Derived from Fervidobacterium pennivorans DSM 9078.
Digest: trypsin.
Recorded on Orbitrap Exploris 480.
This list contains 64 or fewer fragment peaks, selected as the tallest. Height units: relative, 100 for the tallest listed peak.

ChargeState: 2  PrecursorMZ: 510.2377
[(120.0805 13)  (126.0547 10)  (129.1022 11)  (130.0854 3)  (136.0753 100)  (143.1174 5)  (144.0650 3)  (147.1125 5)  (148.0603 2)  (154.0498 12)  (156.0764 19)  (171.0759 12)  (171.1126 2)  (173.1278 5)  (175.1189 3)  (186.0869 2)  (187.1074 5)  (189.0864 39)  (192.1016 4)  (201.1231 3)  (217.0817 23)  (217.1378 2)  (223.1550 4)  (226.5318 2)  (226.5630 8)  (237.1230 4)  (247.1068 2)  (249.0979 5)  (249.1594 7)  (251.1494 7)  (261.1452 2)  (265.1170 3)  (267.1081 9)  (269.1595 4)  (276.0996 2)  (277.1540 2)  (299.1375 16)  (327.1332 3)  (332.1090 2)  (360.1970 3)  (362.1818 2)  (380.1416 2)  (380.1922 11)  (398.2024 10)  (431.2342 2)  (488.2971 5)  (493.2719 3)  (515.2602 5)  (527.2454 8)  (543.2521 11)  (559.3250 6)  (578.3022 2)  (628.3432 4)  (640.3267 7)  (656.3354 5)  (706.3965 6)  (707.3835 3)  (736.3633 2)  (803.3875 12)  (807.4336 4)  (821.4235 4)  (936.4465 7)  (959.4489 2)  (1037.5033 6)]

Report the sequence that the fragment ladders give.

Precursor m/z = 510.2377, charge = 2+, neutral mass = 1018.461 Da.

y ions in order from the C-terminus, measured from water plus a proton (19.018):
y1 148.0603: +129.0425 = E
y2 261.1452: +113.0849 = L/I
y3 398.2024: +137.0572 = H
y4 527.2454: +129.0430 = E
y5 640.3267: +113.0813 = L/I
y6 803.3875: +163.0608 = Y
Gap between the last y ion and the whole peptide (MH+): 216.08 = a gap that may be D + T, or E + S (this step gives no order)

In the b series, reading runs from the N-terminus and begins at a proton (1.007):
b2 217.0817: +216.0744 = a gap that may be D + T, or E + S (this step gives no order)
b3 380.1416: +163.0599 = Y

Together the steps give <216.0744>YLEHLE, with each open stretch written as its mass. I and L are not distinguished.

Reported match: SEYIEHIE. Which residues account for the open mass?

216.0744 = SE (calculated 216.075)
The peptide's calculated mass is 1018.461 Da.

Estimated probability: 0.99
Annotated peaks: 148.0603: y1 | 261.1452: y2 | 398.2024: y3 | 527.2454: y4 | 640.3267: y5 | 803.3875: y6 | 217.0817: b2 | 380.1416: b3 | 380.1922: y3-H2O | 189.0864: a2 | 223.1550: int(HI-CO) | 249.0979: int(EH-H2O) | 249.1594: int(YI-CO) | 251.1494: int(HI) | 267.1081: int(EH) | 277.1540: int(YI) | 543.2521: int(YIEH) | 136.0753: Imm-Y